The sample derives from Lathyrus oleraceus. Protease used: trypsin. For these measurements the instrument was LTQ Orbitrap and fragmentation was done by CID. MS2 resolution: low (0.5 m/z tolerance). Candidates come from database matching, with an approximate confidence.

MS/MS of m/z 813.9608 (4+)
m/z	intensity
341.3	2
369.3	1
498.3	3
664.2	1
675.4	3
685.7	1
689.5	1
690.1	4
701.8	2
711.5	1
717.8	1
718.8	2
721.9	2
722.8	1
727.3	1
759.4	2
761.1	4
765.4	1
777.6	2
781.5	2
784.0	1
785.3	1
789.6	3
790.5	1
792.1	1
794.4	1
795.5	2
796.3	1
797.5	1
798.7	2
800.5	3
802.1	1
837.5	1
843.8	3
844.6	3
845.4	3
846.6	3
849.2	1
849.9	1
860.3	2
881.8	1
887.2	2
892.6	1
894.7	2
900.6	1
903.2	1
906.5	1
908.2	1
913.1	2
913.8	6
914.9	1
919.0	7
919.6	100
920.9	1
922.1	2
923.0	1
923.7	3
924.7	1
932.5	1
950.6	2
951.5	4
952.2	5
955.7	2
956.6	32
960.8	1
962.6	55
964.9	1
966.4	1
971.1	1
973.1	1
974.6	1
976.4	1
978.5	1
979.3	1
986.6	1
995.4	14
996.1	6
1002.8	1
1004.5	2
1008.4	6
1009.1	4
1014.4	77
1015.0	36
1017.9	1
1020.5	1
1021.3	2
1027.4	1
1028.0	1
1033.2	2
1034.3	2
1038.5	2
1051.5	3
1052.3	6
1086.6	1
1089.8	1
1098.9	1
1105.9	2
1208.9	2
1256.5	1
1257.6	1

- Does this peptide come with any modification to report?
  Negative.

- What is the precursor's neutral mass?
  3251.814 Da, from (m/z − 1.00728) × 4.

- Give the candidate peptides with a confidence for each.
  VIGVEPLESNILSGGTPRPHIIQGIGAGFVPK
Est. probability: 99%

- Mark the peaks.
  y7	675.4
y17++	894.7
y19++	951.5
y27+++	919.6
y28+++	962.6
y30+++	1014.4
b5	498.3
y20++ or y29+++	995.4

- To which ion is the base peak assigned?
  The peak at m/z 919.6 belongs to y27+++, i.e. the last 27 residues (PLESNILSGGTPRPHIIQGIGAGFVPK), charge 3+.

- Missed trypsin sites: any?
  No site was missed.